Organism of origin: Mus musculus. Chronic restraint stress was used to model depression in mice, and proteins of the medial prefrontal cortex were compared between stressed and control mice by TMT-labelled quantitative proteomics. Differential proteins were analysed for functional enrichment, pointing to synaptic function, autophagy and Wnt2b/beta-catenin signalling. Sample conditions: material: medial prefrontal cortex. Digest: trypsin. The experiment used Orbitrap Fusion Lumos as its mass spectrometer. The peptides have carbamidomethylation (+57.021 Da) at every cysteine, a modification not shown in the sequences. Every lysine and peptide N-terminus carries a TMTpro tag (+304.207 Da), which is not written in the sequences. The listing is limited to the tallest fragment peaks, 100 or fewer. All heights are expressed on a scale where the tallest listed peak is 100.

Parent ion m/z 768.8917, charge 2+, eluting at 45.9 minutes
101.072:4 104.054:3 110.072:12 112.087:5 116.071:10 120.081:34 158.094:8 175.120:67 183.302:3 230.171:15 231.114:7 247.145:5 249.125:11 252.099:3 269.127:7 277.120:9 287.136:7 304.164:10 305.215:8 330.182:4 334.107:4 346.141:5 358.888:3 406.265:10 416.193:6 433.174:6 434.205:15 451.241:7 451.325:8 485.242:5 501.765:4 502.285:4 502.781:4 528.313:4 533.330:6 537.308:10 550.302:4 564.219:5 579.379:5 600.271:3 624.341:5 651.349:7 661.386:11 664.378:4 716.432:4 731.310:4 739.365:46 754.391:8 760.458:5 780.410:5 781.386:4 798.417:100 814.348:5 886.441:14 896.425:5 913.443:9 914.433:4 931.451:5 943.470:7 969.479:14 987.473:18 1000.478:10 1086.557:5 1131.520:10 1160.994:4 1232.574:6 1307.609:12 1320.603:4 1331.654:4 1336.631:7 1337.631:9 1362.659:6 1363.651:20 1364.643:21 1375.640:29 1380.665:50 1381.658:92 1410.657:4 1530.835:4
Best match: TMSDFTVFER (99%)
PTMs: only the fixed ones
Calculated mass: 1535.7615 Da
Error: +4.8 ppm
Bond coverage: 9 of 9
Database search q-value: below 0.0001
Neutral mass: 1535.769 Da
Order not fixed by the main ion series: none
Interpreted peaks:
imm. M 104.054
imm. R-NH3 112.087
imm. F 120.081
y1-NH3 158.094
y1 175.120
FT-H2O internal 231.114
VF internal 247.145
FT internal 249.125
FE internal 277.120
y2-NH3 287.136
y2 304.164
tag ion 305.215
MSD internal 334.107
b1 406.265
y3-NH3 434.205
y3 451.241
b2 537.308
y4 550.302
b3 624.341
y5 651.349
b4 739.365
y6-H2O 780.410
y6-NH3 781.386
y6 798.417
b5 886.441
y7-NH3 896.425
y7 913.443
b6-H2O 969.479
b6 987.473
y8 1000.478
b7 1086.557
y9 1131.520
b9 1362.659